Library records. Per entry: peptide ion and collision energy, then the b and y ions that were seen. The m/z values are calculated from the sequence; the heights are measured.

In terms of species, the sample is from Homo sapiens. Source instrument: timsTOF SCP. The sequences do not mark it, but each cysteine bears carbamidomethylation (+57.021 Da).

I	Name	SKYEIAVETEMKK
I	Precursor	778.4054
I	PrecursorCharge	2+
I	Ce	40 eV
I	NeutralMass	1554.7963
- 275.208 688 <y2>
- 379.198 539 <b3>
- 406.248 999 <y3>
- 508.240 281 <b4>
- 621.324 598 <b5>
- 636.339 658 <y5>
- 692.361 305 <b6>
- 765.381 347 <y6>
- 791.430 479 <b7>
- 864.450 706 <y7>
- 920.472 371 <b8>
- 935.487 293 <y8>
- 1048.571 323 <y9>
- 1340.677 305 <y11>
- 1468.772 54 <y12>

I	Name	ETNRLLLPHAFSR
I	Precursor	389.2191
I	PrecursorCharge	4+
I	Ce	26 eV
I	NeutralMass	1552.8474
- 357.688 999 <y6++>
- 409.219 456 <y3>
- 480.257 603 <y4>
- 617.315 510 <y5>
- 714.368 261 <y6>
- 827.452 255 <y7>

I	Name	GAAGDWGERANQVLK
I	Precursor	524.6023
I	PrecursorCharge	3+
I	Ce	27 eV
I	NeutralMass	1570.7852
- 260.197 88 <y2>
- 359.265 182 <y3>
- 372.151 88 <b5>
- 414.756 141 <y7++>
- 450.702 118 <b9++>
- 479.277 85 <y8++>
- 486.220 44 <b10++>
- 487.324 59 <y4>
- 507.788 358 <y9++>
- 543.242 191 <b11++>
- 558.231 50 <b6>
- 600.828 278 <y10++>
- 601.367 61 <y5>
- 615.252 91 <b7>
- 658.341 473 <y11++>
- 672.404 66 <y6>
- 686.852 999 <y12++>
- 713.347 99 <b14++>
- 722.371 954 <y13++>
- 757.889 103 <y14++>
- 828.505 118 <y7>
- 1014.569 62 <y9>
- 1085.476 40 <b11>
- 1200.648 48 <y10>

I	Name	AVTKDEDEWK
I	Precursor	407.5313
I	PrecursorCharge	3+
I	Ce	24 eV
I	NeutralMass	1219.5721
- 333.192 239 <y2>
- 462.235 457 <y3>
- 475.217 648 <y7++>
- 515.282 542 <b5>
- 525.741 999 <y8++>
- 575.275 776 <y9++>
- 577.262 584 <y4>
- 706.304 924 <y5>
- 821.331 356 <y6>
- 949.426 723 <y7>

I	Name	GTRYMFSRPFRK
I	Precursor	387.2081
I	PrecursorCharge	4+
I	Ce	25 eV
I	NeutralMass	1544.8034
- 315.178 467 <b3>
- 352.222 565 <y5++>
- 395.738 736 <y6++>
- 422.195 946 <b7++>
- 450.282 250 <y3>
- 469.272 999 <y7++>
- 478.241 302 <b4>
- 500.245 59 <b8++>
- 534.792 868 <y8++>
- 547.335 519 <y4>
- 609.281 447 <b5>
- 616.324 381 <y9++>

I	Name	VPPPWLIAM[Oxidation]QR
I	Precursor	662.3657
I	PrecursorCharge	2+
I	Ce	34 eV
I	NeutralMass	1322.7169
- 294.181 799 <b3>
- 303.178 243 <y2>
- 450.213 442 <y3>
- 521.250 307 <y4>
- 577.313 592 <b5>
- 634.334 371 <y5>
- 690.397 64 <b6>
- 747.418 999 <y6>
- 874.519 407 <b8>
- 933.497 714 <y7>
- 1030.550 442 <y8>
- 1127.603 657 <y9>

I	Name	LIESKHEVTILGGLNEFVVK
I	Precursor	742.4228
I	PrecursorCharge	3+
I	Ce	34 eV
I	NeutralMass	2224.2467
- 356.218 999 <b3>
- 468.761 975 <b8++>
- 492.318 572 <y4>
- 660.880 774 <b12++>
- 905.509 878 <y8>
- 935.525 459 <y17++>
- 936.515 749 <b8>
- 962.531 790 <y9>
- 1075.615 459 <y10>

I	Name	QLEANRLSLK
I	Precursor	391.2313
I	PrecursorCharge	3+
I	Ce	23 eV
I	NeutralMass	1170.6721
- 347.229 607 <y3>
- 365.732 698 <y6++>
- 401.251 999 <y7++>
- 460.313 311 <y4>
- 465.772 437 <y8++>
- 513.291 618 <b9++>
- 522.314 658 <y9++>
- 801.494 381 <y7>
- 912.490 442 <b8>

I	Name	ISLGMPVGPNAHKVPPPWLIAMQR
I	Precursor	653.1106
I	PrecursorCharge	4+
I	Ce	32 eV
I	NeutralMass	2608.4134
- 303.178 135 <y2>
- 314.207 540 <b3>
- 371.229 524 <b4>
- 434.218 599 <y3>
- 502.269 497 <b5>
- 505.255 832 <y4>
- 507.781 999 <y8++>
- 556.308 259 <y9++>
- 604.834 897 <y10++>
- 618.339 713 <y5>
- 731.423 383 <y6>
- 755.412 146 <b8>
- 917.503 243 <y7>
- 940.006 626 <b18++>
- 996.548 772 <b19++>
- 1014.555 427 <y8>
- 1054.583 416 <y19++>
- 1111.608 432 <y9>
- 1208.661 497 <y10>

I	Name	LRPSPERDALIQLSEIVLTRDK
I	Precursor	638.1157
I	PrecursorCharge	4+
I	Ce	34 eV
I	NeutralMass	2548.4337
- 418.241 767 <y3>
- 519.289 360 <y4>
- 568.315 52 <b10++>
- 587.346 999 <y10++>
- 632.373 447 <y5>
- 731.441 709 <y6>
- 844.525 482 <y7>

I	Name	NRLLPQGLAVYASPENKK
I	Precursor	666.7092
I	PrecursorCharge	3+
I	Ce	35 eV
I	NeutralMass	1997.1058
- 249.163 283 <b4++>
- 271.151 455 <b2>
- 351.693 362 <y6++>
- 361.719 426 <b6++>
- 384.235 634 <b3>
- 389.251 337 <y3>
- 390.230 999 <b7++>
- 446.772 390 <b8++>
- 468.743 469 <y8++>
- 482.290 727 <b9++>
- 497.319 333 <b4>
- 518.277 347 <y9++>
- 531.825 330 <b10++>
- 615.346 215 <y5>
- 702.378 326 <y6>
- 722.431 283 <b6>
- 773.415 261 <y7>
- 779.452 362 <b7>
- 892.536 147 <b8>
- 936.479 398 <y8>
- 963.573 193 <b9>
- 1035.547 165 <y9>
- 1062.642 140 <b10>
- 1106.584 136 <y10>
- 1219.668 222 <y11>